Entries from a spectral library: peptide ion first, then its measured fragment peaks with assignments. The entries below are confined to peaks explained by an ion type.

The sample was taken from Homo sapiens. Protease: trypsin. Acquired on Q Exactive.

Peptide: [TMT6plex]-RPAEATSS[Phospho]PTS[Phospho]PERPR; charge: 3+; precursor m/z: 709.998
327.687 999 y5++
272.171 981 y2
506.274 773 b8-H3PO4++
362.198 602 y6-H3PO4++
175.119 599 y1
386.271 570 b1
342.206 529 b4++
666.376 499 b4-NH3
637.339 397 y5-NH3
230.170 377 whole tag
737.414 358 b5-NH3
1011.538 354 b8-H3PO4
214.640 336 y3++
112.087 335 immonium R-NH3
827.490 323 a6
683.403 295 b4
855.487 281 b6
419.242 233 b6-H2O++
428.272 214 y3
537.334 212 b3-NH3
254.161 210 y2-H2O
838.468 200 b6-NH3
255.144 199 y2-NH3
428.247 191 b6++
723.389 186 y6-H3PO4
654.371 175 y5
754.440 175 b5
319.174 160 y5-NH3++
383.203 154 int. PER
540.287 154 y4-NH3
837.478 151 b6-H2O
462.759 146 b7-H2O++
377.724 141 b5++
461.247 133 y8-H3PO4++
157.108 132 y1-H2O
298.140 130 int. PAE
411.245 119 y3-NH3
Estimated probability: 0.85

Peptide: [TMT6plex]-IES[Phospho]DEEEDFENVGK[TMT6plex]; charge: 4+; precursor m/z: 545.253
433.296 999 y2
120.081 794 immonium F
656.344 546 b4-H3PO4
785.386 268 b5-H3PO4
230.170 264 whole tag
1158.497 212 b8-H3PO4
343.254 196 b1
376.275 175 y1
914.429 125 b6-H3PO4
235.107 118 int. DF-CO
315.259 99 a1
532.365 90 y3
241.081 72 int. EE-H2O
646.411 64 y4
227.066 61 int. DE-H2O
629.383 61 y4-NH3
277.118 59 int. FE
249.122 42 int. FE-CO
245.076 41 int. DE
472.297 40 b2
263.102 39 int. DF
259.092 37 int. EE
541.318 37 b3-H3PO4
758.421 30 y5-NH3
754.320 27 b4
391.160 20 int. FEN
1043.468 20 b7-H3PO4
1256.476 20 b8
1305.561 19 b9-H3PO4
392.144 19 int. EDF
1012.411 16 b6
Estimated probability: 0.99

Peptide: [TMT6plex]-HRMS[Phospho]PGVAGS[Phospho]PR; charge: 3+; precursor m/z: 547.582
272.171 999 y2
362.198 816 b4-H3PO4++
175.118 693 y1
262.168 525 b2++
722.392 401 y8-H3PO4
230.170 398 whole tag
469.251 255 y5-H3PO4
110.071 196 immonium H
112.087 191 immonium R-NH3
506.302 187 b2-NH3
255.144 152 y2-NH3
367.228 147 b1
398.215 127 y4-H3PO4
158.092 115 y1-NH3
625.340 104 y7-H3PO4
568.322 90 y6-H3PO4
155.081 87 int. PG
524.290 78 b8-H3PO4++
327.688 77 b3++
254.161 75 y2-H2O
439.236 72 b6-H3PO4++
552.799 69 b9-H3PO4++
339.233 48 a1
537.758 47 b7++
488.229 47 b6++
253.655 39 b2-NH3++
157.108 38 y1-H2O
Estimated probability: 0.99

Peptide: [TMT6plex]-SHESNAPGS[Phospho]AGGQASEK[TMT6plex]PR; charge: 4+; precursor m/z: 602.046
230.170 999 whole tag
110.071 996 immonium H
678.363 710 y12-H3PO4++
726.889 591 y13-H3PO4++
649.851 511 y11-H3PO4++
579.824 476 y9++
272.171 369 y2
392.692 351 b5++
175.119 325 y1
428.211 296 b6++
615.338 293 y10++
827.421 243 a6
845.501 239 y5
784.377 209 b5
551.315 189 y8++
255.145 184 y2-NH3
354.140 180 int. HES
629.430 145 y3
574.338 135 int. SEK[TMT6plex]
112.087 133 immonium R-NH3
855.414 112 b6
419.205 108 b6-H2O++
916.536 101 y6
186.087 94 int. AGG
289.206 88 a1
315.220 80 y3++
335.672 79 b4++
522.804 74 y7++
Estimated probability: 0.98